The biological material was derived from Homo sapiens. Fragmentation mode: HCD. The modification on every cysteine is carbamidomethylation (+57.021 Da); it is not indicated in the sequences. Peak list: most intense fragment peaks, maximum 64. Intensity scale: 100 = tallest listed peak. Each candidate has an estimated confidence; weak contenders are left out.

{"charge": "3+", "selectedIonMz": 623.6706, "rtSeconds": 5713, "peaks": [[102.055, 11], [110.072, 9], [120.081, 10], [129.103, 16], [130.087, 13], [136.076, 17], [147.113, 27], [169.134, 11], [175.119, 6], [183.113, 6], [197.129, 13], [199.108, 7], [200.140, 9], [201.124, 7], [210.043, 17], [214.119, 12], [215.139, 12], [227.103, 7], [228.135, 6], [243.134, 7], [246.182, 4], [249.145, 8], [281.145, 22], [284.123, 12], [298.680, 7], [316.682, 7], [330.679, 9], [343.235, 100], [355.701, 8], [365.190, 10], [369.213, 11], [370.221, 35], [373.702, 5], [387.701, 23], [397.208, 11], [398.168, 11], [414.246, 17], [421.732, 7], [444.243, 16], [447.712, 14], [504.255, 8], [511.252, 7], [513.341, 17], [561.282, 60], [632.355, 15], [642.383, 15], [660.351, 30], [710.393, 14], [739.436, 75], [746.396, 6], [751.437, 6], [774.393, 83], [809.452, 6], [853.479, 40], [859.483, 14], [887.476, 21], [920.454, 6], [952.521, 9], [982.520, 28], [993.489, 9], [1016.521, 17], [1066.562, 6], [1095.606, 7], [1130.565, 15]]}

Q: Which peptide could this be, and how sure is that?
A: GRTVM[+15.9949]VNIENPEGIPVK
Assignment confidence: 99%

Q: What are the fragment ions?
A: {"imm. E": 102.055, "y1-H2O": 129.103, "y1-NH3": 130.087, "y1": 147.113, "int(PV-CO)": 169.134, "int(TV-H2O)": 183.113, "int(PV)": 197.129, "int(PE-CO)": 199.108, "int(NI-CO)": 200.140, "int(TV)": 201.124, "int(VN)": 214.119, "int(IE-CO)": 215.139, "int(PE)": 227.103, "int(NI)": 228.135, "int(IE)": 243.134, "y2": 246.182, "b5²⁺": 281.145, "int(PEG)": 284.123, "b6²⁺": 330.679, "y3": 343.235, "y7²⁺": 370.221, "b7²⁺": 387.701, "int(PEGI)": 397.208, "int(NPEG)": 398.168, "b4": 414.246, "b8²⁺": 444.243, "y5": 513.341, "b5": 561.282, "a6": 632.355, "y6": 642.383, "b6": 660.351, "b7-CH4SO": 710.393, "y7": 739.436, "a7": 746.396, "b7": 774.393, "y8": 853.479, "a8": 859.483, "b8": 887.476, "b9-CH4SO": 952.521, "y9": 982.520, "b9": 1016.521, "b10-CH4SO": 1066.562, "y10": 1095.606, "b10": 1130.565}

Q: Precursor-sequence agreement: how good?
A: From the calculated m/z, 623.6681, an error of +3.9 ppm follows.